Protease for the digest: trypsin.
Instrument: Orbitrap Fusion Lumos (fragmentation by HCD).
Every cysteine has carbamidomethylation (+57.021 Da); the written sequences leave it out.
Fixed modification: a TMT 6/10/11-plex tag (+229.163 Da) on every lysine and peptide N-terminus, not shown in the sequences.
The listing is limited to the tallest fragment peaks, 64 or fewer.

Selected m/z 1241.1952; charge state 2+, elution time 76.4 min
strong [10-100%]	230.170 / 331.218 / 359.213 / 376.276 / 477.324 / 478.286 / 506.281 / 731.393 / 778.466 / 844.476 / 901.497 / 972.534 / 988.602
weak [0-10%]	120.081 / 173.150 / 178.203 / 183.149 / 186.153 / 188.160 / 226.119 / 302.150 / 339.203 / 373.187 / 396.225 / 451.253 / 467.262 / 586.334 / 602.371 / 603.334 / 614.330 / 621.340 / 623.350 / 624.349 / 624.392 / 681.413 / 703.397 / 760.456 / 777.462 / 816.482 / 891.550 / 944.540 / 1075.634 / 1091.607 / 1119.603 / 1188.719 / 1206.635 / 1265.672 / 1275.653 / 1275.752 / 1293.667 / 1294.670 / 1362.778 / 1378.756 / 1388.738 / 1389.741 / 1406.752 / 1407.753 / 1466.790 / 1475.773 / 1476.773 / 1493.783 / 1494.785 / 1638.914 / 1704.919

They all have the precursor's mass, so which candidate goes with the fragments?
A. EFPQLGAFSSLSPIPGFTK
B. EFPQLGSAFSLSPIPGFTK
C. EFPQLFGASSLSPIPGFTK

(A)

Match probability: 99%
Peak annotations: 376.276 y1, 477.324 y2, 624.392 y3, 681.413 y4, 778.466 y5, 891.550 y6, 988.602 y7, 1075.634 y8, 1188.719 y9, 1275.752 y10, 1362.778 y11, 359.213 b1, 506.281 b2, 603.334 b3, 731.393 b4, 844.476 b5, 901.497 b6, 972.534 b7, 1119.603 b8, 1206.635 b9, 1293.667 b10, 1406.752 b11, 1493.783 b12, 760.456 y5-H2O, 1275.653 b10-H2O, 1388.738 b11-H2O, 1475.773 b12-H2O, 331.218 a1, 478.286 a2, 703.397 a4, 816.482 a5, 944.540 a7, 1091.607 a8, 1265.672 a10, 1378.756 a11, 226.119 internal PQ, 302.150 internal PGF, 339.203 internal PQL, 373.187 internal FPQ, 396.225 internal PQLG, 467.262 internal PQLGA, 614.330 internal PQLGAF, 120.081 imm(F), 230.170 intact tag, 1294.670 b10 13C, 1389.741 b11-H2O 13C, 1407.753 b11 13C, 1494.785 b12 13C